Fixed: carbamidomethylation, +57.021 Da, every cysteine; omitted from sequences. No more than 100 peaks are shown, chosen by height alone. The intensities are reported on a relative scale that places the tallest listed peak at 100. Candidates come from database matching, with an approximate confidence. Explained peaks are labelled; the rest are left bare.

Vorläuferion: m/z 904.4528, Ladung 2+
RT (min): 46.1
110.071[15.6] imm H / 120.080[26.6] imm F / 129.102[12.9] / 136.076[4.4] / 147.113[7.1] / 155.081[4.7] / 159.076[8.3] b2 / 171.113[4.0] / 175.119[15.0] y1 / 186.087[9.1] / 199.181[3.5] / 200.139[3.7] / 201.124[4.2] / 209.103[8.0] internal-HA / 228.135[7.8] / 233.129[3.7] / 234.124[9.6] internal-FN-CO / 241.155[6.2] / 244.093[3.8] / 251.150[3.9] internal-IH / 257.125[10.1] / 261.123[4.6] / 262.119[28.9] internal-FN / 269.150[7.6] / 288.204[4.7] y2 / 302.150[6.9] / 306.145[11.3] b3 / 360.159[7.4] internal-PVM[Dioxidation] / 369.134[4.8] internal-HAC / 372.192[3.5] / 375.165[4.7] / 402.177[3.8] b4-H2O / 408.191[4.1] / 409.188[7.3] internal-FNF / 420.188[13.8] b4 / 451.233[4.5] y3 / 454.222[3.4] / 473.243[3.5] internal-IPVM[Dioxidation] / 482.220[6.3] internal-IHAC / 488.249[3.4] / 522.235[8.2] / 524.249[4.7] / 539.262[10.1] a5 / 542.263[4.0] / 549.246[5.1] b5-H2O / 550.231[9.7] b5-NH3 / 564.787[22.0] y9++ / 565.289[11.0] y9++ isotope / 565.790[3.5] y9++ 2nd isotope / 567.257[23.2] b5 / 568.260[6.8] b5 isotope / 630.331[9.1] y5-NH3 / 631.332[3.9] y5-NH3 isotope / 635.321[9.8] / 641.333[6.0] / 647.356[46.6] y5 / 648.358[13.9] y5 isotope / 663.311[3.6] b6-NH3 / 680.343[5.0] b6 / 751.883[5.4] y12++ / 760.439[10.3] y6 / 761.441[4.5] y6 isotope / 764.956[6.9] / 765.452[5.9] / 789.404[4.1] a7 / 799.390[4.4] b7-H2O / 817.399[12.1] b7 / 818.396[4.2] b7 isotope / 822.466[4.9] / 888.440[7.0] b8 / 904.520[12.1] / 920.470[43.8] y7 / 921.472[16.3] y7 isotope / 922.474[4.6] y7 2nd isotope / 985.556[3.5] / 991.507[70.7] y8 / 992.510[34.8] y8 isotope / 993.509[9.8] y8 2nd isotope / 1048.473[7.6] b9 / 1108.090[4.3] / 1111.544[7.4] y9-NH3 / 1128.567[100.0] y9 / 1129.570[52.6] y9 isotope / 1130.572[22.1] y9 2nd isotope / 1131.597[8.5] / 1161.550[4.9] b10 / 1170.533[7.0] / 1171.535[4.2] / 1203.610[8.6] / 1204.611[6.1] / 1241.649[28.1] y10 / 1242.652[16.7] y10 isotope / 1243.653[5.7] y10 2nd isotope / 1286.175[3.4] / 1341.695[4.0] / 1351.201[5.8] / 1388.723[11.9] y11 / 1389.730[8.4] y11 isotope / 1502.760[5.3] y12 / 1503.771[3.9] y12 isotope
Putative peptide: SAFNFIHACIPVM[Dioxidation]LR
Probability: 0.90
Monoisotopic mass: 1806.8909 Da
Precursor mass error: +0.1 ppm
Share of listed intensity explained: 78%
Source protein: 3-oxoacyl-[acyl-carrier-protein] reductase (fabG, A0A0H5BA35)
Precursor neutral mass: 1806.891 Da
Order not shown by the fragments: S1-A2, P11-V12

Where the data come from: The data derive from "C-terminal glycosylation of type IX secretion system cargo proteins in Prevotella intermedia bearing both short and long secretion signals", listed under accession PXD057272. The sample material stems from Prevotella intermedia ATCC 25611 = DSM 20706. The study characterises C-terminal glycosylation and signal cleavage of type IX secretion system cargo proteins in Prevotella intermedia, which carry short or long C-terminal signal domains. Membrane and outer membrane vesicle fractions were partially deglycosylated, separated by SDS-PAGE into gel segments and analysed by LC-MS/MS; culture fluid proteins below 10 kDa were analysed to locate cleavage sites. Conditions of this sample: strain: ATCC 25611; medium: brain-heart infusion and tryptic soy broth with hemin, vitamin K and cysteine; time: 24 h growth. The proteins were cleaved with trypsin. Tandem mass spectra were obtained on Orbitrap Fusion Lumos.